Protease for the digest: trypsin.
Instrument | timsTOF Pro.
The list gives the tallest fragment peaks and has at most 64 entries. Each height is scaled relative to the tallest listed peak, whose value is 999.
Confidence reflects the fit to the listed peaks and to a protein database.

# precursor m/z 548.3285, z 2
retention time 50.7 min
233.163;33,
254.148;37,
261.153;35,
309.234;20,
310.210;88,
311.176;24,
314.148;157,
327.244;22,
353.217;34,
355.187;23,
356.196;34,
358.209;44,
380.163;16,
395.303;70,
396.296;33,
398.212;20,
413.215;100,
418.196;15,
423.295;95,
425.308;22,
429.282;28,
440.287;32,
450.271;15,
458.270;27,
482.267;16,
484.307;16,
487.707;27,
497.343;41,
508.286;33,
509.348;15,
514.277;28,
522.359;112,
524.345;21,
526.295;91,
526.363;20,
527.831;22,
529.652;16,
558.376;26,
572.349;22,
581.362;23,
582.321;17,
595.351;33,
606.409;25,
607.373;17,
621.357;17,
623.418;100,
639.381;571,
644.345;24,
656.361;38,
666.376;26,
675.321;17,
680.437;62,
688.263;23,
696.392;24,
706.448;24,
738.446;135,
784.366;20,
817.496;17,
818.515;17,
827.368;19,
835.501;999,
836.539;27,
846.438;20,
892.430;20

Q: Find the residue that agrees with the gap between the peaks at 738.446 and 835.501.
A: The gap equals 97.055 and corresponds to proline (P), which has a residue mass of 97.053.

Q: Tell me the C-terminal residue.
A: Histidine, symbol H.

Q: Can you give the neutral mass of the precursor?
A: In daltons, 1094.642, from (m/z − 1.00728) × 2.

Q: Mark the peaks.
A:
  314.148 y3 +TGH
  413.215 y4 +V
  526.295 y5 +L
  639.381 y6 +I
  738.446 y7 +V
  835.501 y8 +P
  358.209 b3 +FIP
  508.286 y5-H2O
  817.496 y8-H2O
  233.163 a2
  310.210 internal IPV
  423.295 internal IPVI
  425.308 internal VILV

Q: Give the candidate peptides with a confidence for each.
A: {"FIPVILVTGH": 0.99}

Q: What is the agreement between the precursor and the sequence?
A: Calculation gives m/z 548.3317, hence an error of -5.8 ppm.

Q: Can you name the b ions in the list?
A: b3.

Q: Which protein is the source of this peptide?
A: Single domain receiver protein CleA (cleA, A0A0H3C5X2), residues 92 to 101.